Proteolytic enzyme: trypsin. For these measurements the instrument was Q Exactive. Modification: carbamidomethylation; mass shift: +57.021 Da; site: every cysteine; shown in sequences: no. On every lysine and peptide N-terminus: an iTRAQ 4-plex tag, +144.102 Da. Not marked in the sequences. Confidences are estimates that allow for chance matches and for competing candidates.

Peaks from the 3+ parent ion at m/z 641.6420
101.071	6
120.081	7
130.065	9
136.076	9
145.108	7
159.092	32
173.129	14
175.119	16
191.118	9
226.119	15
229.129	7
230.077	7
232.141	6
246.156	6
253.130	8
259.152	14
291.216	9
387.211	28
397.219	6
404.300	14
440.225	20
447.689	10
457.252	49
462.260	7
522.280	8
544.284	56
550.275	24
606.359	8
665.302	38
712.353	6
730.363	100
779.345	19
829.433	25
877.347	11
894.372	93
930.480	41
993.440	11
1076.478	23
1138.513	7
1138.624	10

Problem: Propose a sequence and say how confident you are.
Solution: NQYDNDVTVWSPQGR [firm, 99%]

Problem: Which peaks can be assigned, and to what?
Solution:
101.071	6 Imm-Q
120.081	7 ?
130.065	9 ?
136.076	9 Imm-Y
145.108	7 cleaved tag
159.092	32 Imm-W
173.129	14 ?
175.119	16 y1
191.118	9 ?
226.119	15 internal PQ
229.129	7 y4++
230.077	7 internal DN
232.141	6 y2
246.156	6 ?
253.130	8 ?
259.152	14 b1
291.216	9 ?
387.211	28 b2
397.219	6 ?
404.300	14 ?
440.225	20 y4-NH3
447.689	10 ?
457.252	49 y4
462.260	7 ?
522.280	8 a3
544.284	56 y5
550.275	24 b3
606.359	8 ?
665.302	38 b4
712.353	6 y6-H2O
730.363	100 y6
779.345	19 b5
829.433	25 y7
877.347	11 b6-NH3
894.372	93 b6
930.480	41 y8
993.440	11 b7
1076.478	23 b8-H2O
1138.513	7 ?
1138.624	10 ?

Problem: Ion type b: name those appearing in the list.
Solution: b1, b2, b3, b4, b5, b6 and b7.

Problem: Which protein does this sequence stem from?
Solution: Proteasome subunit alpha type-1 (Psma1, Q9R1P4), residues 4 to 18.